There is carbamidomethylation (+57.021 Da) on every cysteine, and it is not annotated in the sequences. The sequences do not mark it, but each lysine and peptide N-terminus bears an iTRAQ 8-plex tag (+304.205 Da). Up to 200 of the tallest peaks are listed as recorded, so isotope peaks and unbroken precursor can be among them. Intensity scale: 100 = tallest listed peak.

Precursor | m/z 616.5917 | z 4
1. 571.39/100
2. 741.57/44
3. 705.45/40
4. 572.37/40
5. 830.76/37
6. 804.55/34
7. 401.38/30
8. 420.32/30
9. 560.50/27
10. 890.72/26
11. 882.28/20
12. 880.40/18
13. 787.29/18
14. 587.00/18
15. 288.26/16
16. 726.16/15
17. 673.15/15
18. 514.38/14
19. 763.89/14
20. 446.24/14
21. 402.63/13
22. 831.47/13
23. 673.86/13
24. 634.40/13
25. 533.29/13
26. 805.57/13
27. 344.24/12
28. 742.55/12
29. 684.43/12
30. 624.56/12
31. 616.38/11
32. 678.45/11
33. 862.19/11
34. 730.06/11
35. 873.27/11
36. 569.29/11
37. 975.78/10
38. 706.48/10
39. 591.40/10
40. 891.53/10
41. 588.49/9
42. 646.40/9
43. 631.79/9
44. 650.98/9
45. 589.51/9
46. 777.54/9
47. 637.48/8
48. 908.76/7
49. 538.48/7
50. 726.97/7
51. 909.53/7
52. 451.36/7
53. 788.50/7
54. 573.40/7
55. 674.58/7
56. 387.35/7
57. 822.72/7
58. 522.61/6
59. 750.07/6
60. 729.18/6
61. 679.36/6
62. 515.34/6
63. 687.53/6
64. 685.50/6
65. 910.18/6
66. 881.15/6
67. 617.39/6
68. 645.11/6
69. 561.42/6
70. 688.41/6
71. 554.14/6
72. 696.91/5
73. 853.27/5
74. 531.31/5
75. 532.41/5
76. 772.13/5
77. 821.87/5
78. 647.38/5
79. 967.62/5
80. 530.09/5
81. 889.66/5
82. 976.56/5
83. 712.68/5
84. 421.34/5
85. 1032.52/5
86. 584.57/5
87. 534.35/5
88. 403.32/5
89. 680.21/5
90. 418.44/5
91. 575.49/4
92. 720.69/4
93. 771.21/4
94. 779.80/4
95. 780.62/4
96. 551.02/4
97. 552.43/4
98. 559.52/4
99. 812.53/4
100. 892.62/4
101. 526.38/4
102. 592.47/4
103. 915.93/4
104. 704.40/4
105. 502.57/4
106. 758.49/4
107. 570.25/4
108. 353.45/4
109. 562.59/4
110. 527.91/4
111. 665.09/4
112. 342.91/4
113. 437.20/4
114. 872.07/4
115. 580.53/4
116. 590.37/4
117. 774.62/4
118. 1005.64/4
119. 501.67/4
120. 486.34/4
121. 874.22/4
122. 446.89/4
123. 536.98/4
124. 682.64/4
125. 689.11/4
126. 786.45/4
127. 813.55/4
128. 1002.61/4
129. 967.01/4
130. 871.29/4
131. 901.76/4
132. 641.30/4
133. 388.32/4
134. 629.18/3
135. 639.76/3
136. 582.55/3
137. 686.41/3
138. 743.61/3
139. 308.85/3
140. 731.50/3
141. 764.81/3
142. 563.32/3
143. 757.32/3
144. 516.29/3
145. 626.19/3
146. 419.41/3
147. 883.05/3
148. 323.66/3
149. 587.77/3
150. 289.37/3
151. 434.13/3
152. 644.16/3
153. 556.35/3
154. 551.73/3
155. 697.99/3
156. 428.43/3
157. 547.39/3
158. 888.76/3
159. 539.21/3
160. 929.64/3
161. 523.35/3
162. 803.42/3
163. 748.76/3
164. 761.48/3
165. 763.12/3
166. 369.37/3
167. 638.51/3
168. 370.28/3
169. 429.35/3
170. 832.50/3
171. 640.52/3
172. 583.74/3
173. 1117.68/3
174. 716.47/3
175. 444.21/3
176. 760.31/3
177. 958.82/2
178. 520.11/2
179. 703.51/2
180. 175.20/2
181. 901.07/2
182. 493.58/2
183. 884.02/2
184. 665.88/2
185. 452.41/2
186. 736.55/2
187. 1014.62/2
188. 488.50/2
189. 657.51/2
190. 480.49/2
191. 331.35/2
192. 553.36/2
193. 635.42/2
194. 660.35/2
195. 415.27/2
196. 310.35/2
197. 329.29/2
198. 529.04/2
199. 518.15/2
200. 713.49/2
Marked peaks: 175.20 is y1+, 288.26 is y2+, 401.38 is y3+, 514.38 is y4+, 571.39 is y5+, 684.43 is y6+, 741.57 is y7+, 1002.61 is y9+, 1117.68 is y10+, 673.15 is y13++, 730.06 is y14++, 787.29 is y15++, 830.76 is y16++, 880.40 is y17++, 420.32 is b1+, 533.29 is b2+, 634.40 is b3+, 705.45 is b4+, 804.55 is b5+, 1005.64 is b7+, 560.50 is b8++, 624.56 is b10++, 673.86 is b11++, 862.19 is b14++, 890.72 is b15++, 975.78 is b17++, 421.34 is b1+ isotope, 534.35 is b2+ isotope, 572.37 is y5+ isotope, 635.42 is b3+ isotope, 685.50 is y6+ isotope, 706.48 is b4+ isotope, 742.55 is y7+ isotope, 805.57 is b5+ isotope
Candidate: DLTAVSNNAGVDNFGLGLLLR (prob. 99%)
Mods: only the fixed ones | Monoisotopic mass: 2462.3436 Da | Error: -2.4 ppm | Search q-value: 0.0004 | Residues the ladder does not order: A9-G10, N13-F14

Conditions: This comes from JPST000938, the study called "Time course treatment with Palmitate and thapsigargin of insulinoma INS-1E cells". The biological source of the sample is Rattus rattus. The sample: material: INS-1E insulinoma cells; strain: INS-1E. Proteolysis: trypsin. Acquisition: CID on LTQ Orbitrap Velos. Fragments were measured at unit resolution, so match them within 0.5 m/z.